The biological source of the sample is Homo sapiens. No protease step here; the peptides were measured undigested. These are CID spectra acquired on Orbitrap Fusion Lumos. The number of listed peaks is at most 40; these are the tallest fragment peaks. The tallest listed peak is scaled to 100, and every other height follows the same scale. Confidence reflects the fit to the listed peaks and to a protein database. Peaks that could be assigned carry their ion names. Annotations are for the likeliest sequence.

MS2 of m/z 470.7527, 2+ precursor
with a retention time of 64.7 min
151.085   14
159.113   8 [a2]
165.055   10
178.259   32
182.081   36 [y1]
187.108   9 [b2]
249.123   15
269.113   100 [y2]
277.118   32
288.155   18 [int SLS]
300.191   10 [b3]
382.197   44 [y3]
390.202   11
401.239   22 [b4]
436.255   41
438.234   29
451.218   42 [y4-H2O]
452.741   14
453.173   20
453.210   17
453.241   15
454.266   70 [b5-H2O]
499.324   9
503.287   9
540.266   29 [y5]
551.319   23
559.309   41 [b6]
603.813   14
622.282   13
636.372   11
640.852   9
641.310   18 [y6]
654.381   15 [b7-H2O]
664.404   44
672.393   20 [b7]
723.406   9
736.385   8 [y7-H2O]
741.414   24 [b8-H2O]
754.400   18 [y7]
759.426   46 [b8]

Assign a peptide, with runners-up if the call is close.
1. SVLTASLSY: 0.99